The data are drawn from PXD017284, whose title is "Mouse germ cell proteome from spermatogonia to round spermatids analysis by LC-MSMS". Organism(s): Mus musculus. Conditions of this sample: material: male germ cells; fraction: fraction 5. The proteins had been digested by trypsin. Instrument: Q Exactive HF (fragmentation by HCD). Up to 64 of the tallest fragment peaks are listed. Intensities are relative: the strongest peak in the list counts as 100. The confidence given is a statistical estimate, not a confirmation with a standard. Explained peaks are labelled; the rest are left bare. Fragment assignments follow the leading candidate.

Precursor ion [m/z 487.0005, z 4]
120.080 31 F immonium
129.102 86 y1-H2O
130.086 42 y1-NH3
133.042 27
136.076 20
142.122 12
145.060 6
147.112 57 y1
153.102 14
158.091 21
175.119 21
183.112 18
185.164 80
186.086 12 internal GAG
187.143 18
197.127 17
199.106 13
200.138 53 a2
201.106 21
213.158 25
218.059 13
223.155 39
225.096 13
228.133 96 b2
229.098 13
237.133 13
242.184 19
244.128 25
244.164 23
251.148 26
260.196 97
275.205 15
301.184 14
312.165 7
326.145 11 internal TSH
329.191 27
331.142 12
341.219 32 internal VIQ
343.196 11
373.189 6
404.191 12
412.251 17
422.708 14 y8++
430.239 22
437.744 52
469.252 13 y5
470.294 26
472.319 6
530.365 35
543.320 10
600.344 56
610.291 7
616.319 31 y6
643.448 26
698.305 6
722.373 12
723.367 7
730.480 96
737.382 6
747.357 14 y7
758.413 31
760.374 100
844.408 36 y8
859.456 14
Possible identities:
  INATSHVIQHPMFGAGHK 0.90
Mods: none
Chemical formula: C86H133N27O23S
Calculated monoisotopic mass: 1943.9788 Da
Backbone bonds with an ion: 6 of 17
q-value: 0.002
Neutral mass: 1943.973 Da
Residues the ladder does not order: I1-N2, A3-H10, G14-H17
Probable co-eluting peptide: SGVSLAALKK/2 at m/z 487.30, with b2 = 145.060; b3 = 244.128; y2 = 275.205; y5 = 530.365; y6 = 643.448; y7 = 730.480